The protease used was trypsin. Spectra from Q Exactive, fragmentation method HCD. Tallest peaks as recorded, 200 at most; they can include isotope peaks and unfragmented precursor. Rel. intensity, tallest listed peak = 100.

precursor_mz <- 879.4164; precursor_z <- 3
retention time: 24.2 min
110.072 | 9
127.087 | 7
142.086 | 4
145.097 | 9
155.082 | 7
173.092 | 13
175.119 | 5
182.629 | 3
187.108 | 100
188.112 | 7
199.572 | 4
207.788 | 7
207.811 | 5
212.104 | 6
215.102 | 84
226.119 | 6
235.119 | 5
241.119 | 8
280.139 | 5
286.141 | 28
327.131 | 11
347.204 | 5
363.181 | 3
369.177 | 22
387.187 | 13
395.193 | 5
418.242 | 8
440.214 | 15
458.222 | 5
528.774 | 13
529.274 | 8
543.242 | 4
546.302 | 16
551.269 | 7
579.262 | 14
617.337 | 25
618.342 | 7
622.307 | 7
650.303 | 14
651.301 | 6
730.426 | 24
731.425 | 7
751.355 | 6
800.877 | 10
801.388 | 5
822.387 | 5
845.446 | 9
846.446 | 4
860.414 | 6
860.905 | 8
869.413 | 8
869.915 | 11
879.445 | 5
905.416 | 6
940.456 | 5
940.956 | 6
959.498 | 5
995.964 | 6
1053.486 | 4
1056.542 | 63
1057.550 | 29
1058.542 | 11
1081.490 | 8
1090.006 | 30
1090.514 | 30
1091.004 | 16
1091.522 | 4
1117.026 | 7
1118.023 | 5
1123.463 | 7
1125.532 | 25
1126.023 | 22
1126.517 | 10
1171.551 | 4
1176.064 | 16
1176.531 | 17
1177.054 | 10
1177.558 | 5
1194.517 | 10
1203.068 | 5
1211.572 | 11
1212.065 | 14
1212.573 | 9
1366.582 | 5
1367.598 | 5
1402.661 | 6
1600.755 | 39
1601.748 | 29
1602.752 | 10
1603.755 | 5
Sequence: DVATAGNQAAHPTGSSDPNDLAQATAR (near certain)
Modified residues: none
Calculated mass: 2635.2222 Da
Error: +1.9 ppm
Matched intensity: 77%
Bonds covered: 18 of 26
Protein: Uncharacterized protein (BJF96_g1840, A0A2J8DXG3)
Protein positions: 218-244
Species: Verticillium dahliae
Order not fixed by the main ion series: D1-V2, G6-Q8, P12-T13, G14-S16, T25-A26
Ions assigned:
110.072  Imm-H
145.097  internal AT-CO
155.082  internal AT-H2O
173.092  internal AT
175.119  y1
187.108  a2
188.112  a2 isotope
212.104  internal PN
215.102  b2
235.119  internal HP
280.139  internal AAH
286.141  b3
327.131  internal DPN
347.204  y3
369.177  b4-H2O
387.187  b4
418.242  y4
440.214  b5-H2O
458.222  b5
528.774  y10++
529.274  y10++ isotope
546.302  y5
617.337  y6
618.342  y6 isotope
730.426  y7
731.425  y7 isotope
800.877  y16++
845.446  y8
846.446  y8 isotope
860.414  y17-H2O++
860.905  y17-NH3++
869.413  y17++
869.915  y17++ isotope
940.456  y19++
940.956  y19++ isotope
959.498  y9
995.964  y20-NH3++
1056.542  y10
1057.550  y10 isotope
1081.490  y22-NH3++
1090.006  y22++
1090.514  y22++ isotope
1117.026  y23-NH3++
1125.532  y23++
1171.551  y11
1176.064  y24++
1203.068  y25-NH3++
1211.572  y25++
1212.065  y25++ isotope
1212.573  y25++ 2nd isotope
1402.661  y14
1600.755  y16
1601.748  y16 isotope
1602.752  y16 2nd isotope
1603.755  y16 3rd isotope